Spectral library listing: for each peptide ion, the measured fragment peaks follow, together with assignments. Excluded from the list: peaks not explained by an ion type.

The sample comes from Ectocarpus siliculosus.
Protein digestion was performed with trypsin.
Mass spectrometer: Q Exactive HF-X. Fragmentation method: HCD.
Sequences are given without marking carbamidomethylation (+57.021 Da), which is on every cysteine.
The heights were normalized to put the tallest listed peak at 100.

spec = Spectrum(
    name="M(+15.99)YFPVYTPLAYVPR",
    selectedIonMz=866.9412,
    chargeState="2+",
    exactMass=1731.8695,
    mz=[120.081, 136.076, 169.134, 175.120, 197.128, 245.129, 247.108, 272.171, 283.111, 311.106, 394.176, 440.163, 458.175, 815.479, 916.533, 1079.581, 1178.668, 1275.711, 1422.783],
    RelativeIntensity=[28, 18, 10, 10, 9, 6, 11, 10, 26, 45, 25, 5, 65, 26, 15, 32, 7, 100, 8],
    assignment=["immonium F", "immonium Y", "internal PV-CO", "y1", "internal PV", "internal FP", "b2-CH4SO", "y2", "a2", "b2", "b3-CH4SO", "b3-H2O", "b3", "y7", "y8", "y9", "y10", "y11", "y12"]
)
Posterior probability: 99%

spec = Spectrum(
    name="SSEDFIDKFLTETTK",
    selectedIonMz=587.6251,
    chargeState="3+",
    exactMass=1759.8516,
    mz=[129.102, 130.087, 147.076, 147.113, 157.061, 175.071, 189.087, 199.071, 217.082, 227.066, 230.150, 231.097, 233.165, 235.108, 244.129, 245.076, 248.160, 261.159, 263.103, 286.104, 332.107, 349.208, 357.212, 374.133, 376.187, 392.145, 401.131, 419.143, 460.239, 478.250, 479.176, 484.279, 504.281, 541.791, 561.287, 566.207, 579.298, 598.334, 671.866, 692.384, 720.377, 729.378, 784.896, 793.901, 821.436, 828.410, 837.415, 839.450, 967.543, 1069.475, 1082.571, 1195.659],
    RelativeIntensity=[59, 14, 100, 33, 27, 69, 16, 15, 21, 10, 7, 6, 19, 22, 23, 26, 34, 9, 25, 24, 21, 37, 5, 6, 11, 25, 5, 10, 8, 19, 7, 12, 6, 15, 5, 5, 69, 22, 36, 49, 9, 50, 32, 52, 7, 9, 45, 61, 25, 8, 53, 12],
    assignment=["y1-H2O", "y1-NH3", "a2", "y1", "b2-H2O", "b2", "internal SE-CO", "internal SE-H2O", "internal SE", "internal ED-H2O", "y2-H2O", "internal TE", "internal FI-CO", "internal DF-CO", "internal DK", "internal ED", "y2", "internal FI", "internal DF", "b3-H2O", "internal SED", "y3", "internal IDK", "internal EDF-H2O", "internal DFI", "internal EDF", "b4-H2O", "b4", "y4-H2O", "y4", "internal SEDF", "y8^2+", "internal FIDK", "y9^2+", "y5-H2O", "b5", "y5", "y10^2+", "y11^2+", "y6", "y12-H2O^2+", "y12^2+", "y13-H2O^2+", "y13^2+", "y7-H2O", "y14-H2O^2+", "y14^2+", "y7", "y8", "b9", "y9", "y10"]
)
Posterior probability: 99%